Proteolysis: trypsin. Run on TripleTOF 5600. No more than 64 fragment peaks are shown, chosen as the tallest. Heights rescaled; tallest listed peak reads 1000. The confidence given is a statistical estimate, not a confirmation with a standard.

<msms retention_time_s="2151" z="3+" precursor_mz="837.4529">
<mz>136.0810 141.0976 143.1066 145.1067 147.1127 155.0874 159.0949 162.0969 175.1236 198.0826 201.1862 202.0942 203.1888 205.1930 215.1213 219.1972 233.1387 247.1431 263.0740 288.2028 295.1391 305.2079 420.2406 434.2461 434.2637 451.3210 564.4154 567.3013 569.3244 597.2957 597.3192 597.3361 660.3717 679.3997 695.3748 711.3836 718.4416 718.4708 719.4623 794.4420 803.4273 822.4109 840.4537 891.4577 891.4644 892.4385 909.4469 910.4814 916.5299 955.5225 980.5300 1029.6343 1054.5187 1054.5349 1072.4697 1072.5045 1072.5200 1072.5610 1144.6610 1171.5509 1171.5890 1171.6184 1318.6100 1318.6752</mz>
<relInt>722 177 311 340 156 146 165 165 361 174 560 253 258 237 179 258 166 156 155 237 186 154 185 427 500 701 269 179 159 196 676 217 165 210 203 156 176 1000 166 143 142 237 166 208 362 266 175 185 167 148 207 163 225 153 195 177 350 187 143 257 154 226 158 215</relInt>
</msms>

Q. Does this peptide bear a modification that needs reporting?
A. Yes. Modification list: an iTRAQ 8-plex tag on the N-terminus, oxidation on M12 and an iTRAQ 8-plex tag on K16.

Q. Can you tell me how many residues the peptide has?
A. Residues: 16.

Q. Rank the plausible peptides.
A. [iTRAQ8plex]-EYPQSYVFVIDM[Oxidation]PGLK[iTRAQ8plex]
Conf.: near certain

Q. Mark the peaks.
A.
y1 +K[iTRAQ8plex] 451.3210
y4 +PGL 718.4708
y6 +DM[Oxidation] 980.5300
b1 +[iTRAQ8plex]-E 434.2637
b2 +Y 597.3192
b5 +PQS 909.4469
b6 +Y 1072.5200
b7 +V 1171.5890
b8 +F 1318.6752
b5-H2O 891.4577
b5-NH3 892.4385
b6-H2O 1054.5187
a2 569.3244

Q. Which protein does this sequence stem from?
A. SHSP domain-containing protein (Ahy_A07g033254, A0A445C8Q9), residues 55 to 70 (shared; other genes: 2).